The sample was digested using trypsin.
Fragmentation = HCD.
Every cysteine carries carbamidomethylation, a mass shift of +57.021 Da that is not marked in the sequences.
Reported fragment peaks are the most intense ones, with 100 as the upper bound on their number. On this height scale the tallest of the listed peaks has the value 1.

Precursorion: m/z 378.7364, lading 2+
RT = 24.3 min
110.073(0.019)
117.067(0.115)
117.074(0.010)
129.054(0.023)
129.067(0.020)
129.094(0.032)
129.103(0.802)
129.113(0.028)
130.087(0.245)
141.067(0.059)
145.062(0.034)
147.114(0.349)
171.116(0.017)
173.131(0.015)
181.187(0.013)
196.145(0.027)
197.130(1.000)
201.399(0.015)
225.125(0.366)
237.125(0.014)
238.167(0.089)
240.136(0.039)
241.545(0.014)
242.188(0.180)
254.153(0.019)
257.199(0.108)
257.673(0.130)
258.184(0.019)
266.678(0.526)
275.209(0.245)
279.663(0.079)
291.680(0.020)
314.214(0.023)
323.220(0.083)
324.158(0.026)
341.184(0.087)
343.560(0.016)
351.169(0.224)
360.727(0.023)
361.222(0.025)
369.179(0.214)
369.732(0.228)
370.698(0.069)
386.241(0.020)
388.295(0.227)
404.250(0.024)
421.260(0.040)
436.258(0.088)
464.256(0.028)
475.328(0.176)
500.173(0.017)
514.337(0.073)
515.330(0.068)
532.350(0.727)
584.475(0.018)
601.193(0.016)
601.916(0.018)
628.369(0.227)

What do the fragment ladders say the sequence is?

For the precursor at m/z 378.7364 in charge state 2+, the neutral mass is 755.458 Da.

Series: y; read from: C-terminus; start: water plus a proton (19.018):
y1 147.114: +128.096 = K
y2 275.209: +128.095 = K
y3 388.295: +113.086 = L/I
y4 475.328: +87.033 = S
y5 532.350: +57.022 = G
From the end of the y ladder to the whole peptide (MH+): 224.12 = an unresolved gap

b ions in order from the N-terminus, measured from a proton (1.007):
b(n) 225.125: +224.118 = an unresolved gap
b(n) 369.179: +144.054 = a gap that fits G + S (order open)
The gap from the last b ion to the whole peptide (MH+, less water) is 369.28, which corresponds to an unresolved gap

The steps fix <224.118>GSLKK, where a mass stands for residues that they leave open. Any L could be I.

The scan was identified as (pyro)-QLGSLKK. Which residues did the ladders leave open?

(pyro)-QL weighs 224.116, for the gap of 224.118.
The whole peptide comes to 755.454 Da, against 755.458 measured.

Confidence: very high, 99%
Identified fragments:
147.114  y1
275.209  y2
388.295  y3
475.328  y4
238.167  y4^2
532.350  y5
266.678  y5^2
323.220  y6^2
225.125  b2
369.179  b4
129.103  y1-H2O
130.087  y1-NH3
257.199  y2-H2O
258.184  y2-NH3
514.337  y5-H2O
257.673  y5-H2O^2
314.214  y6-H2O^2
351.169  b4-H2O
464.256  b5-H2O
197.130  a2
254.153  a3
341.184  a4
369.732  prec-H2O^2
117.067  internal GS-CO
145.062  internal GS
171.116  internal LG
242.188  internal LK
386.241  internal GSLK